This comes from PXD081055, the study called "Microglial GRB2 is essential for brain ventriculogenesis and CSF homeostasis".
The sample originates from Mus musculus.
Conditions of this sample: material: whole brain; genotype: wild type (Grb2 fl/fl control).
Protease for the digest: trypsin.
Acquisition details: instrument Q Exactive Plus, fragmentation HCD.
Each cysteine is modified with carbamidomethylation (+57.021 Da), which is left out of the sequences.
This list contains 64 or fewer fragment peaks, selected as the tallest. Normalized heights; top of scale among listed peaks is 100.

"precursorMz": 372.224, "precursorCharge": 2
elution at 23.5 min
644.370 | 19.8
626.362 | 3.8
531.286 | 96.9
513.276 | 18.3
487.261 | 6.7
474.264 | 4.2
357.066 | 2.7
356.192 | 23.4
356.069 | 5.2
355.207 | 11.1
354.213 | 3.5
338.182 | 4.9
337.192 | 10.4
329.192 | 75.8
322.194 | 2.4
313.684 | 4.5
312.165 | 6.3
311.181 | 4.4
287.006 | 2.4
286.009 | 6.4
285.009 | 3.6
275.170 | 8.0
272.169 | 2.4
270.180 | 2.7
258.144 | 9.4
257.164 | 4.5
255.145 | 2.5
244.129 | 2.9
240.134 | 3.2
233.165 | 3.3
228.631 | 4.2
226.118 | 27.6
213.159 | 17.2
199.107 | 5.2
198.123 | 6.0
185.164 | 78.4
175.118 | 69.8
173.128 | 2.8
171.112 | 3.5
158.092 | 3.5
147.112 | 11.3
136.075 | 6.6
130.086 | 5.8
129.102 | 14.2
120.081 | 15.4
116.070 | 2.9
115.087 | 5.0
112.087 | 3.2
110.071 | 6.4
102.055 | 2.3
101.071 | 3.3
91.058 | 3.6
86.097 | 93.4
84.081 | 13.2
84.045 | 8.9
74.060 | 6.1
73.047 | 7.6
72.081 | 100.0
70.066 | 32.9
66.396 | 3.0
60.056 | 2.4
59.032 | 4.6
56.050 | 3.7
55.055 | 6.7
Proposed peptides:
- VLGTPTR: fairly confident
Formula: C32H58N10O10; Monoisotopic mass: 742.4337 Da; Matched intensity: 64%; Bonds covered: 4 of 6; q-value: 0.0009; Measured neutral mass: 742.433 Da; Residues the ladder does not order: T4-T6
Peak labels: immonium P at 70.066, immonium V at 72.081, immonium T at 74.060, immonium L/I at 86.097, immonium R-NH3 at 112.087, y1-NH3 at 158.092, internal LG at 171.112, y1 at 175.118, a2 at 185.164, internal TP at 199.107, b2 at 213.159, y4-H2O++ at 228.631, b3 at 270.180, y6-H2O++ at 313.684, y3-H2O at 355.207, y3-NH3 at 356.192, y4 at 474.264, y5-H2O at 513.276, y5 at 531.286, y6-H2O at 626.362, y6 at 644.370